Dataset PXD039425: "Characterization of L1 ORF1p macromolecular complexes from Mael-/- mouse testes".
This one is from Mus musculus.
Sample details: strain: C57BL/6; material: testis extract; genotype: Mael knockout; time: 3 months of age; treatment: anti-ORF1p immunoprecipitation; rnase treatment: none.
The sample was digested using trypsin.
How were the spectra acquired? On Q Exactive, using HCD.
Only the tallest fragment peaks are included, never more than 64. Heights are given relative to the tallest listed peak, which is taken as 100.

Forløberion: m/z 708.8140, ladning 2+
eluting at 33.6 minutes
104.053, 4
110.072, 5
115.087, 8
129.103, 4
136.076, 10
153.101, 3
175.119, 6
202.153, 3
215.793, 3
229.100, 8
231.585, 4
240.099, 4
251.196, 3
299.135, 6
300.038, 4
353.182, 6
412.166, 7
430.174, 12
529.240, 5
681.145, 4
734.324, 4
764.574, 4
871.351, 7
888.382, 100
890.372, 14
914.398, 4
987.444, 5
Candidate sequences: {"SGGPMVPGC[Carbamidomethyl]GPNMR": "90%"}
Formula: C56H93N19O18S3
Calculated mass: 1415.6108 Da
Error: +1.9 ppm
Explained intensity: 64%
Bond coverage: 4 of 13
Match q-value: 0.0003
Protein match: Decreased expression in renal and prostate cancer protein (Derpc, P0CG14)
Organism: Mus musculus
Order not shown by the fragments: S1-P4, P7-M13
Peak identities: 104.053 -> imm. M, 175.119 -> y1, 229.100 -> PM internal, 299.135 -> b4, 412.166 -> b5-H2O, 430.174 -> b5, 529.240 -> b6, 871.351 -> y8-NH3, 888.382 -> y8, 987.444 -> y9